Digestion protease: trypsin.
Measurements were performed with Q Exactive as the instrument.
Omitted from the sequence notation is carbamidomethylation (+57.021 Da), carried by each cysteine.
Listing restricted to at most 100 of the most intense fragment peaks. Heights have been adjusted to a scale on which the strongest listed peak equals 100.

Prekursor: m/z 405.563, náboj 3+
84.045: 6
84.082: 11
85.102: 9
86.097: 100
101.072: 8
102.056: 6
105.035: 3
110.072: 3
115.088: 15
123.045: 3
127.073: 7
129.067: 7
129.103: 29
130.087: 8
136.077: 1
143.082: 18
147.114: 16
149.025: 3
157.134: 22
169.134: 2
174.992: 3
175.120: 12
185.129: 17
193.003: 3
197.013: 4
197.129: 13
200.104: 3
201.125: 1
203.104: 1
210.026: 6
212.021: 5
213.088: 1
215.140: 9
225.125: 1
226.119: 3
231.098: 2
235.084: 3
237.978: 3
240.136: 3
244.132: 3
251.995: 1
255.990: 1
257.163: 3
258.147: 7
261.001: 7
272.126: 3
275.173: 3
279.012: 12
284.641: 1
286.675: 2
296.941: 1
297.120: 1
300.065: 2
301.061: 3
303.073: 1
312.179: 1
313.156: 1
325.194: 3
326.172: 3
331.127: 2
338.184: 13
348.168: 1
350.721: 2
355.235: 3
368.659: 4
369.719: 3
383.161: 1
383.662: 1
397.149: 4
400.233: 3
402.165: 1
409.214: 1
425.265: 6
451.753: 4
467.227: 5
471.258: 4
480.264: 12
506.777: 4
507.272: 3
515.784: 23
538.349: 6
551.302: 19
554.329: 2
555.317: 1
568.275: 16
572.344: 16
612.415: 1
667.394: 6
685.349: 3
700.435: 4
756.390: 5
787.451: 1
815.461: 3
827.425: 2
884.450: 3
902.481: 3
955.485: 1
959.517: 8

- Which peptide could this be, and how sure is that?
  IAAGSDKPSLQK [99%]

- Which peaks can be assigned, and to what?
    147.114 y1
  275.173 y2
  572.344 y5
  286.675 y5++
  700.435 y6
  350.721 y6++
  815.461 y7
  451.753 y8++
  959.517 y9
  480.264 y9++
  515.784 y10++
  551.302 y11++
  185.129 b2
  827.425 b9
  129.103 y1-H2O
  130.087 y1-NH3
  257.163 y2-H2O
  258.147 y2-NH3
  554.329 y5-H2O
  555.317 y5-NH3
  471.258 y9-H2O++
  506.777 y10-H2O++
  507.272 y10-NH3++
  157.134 a2
  115.088 int(AA-CO)
  129.067 int(AG)
  143.082 int(AA)
  200.104 int(AAG)
  201.125 int(SL)
  244.132 int(DK)
  331.127 int(AGSD)
  84.045 Q-NH3 immonium
  84.082 K-NH3 immonium
  86.097 L/I immonium
  101.072 Q immonium

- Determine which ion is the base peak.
  m/z 86.097, ion L/I immonium, the immonium ion of leucine or isoleucine.

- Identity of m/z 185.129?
  m/z 185.129 corresponds to b2, i.e. the first 2 residues (IA), charge 1+.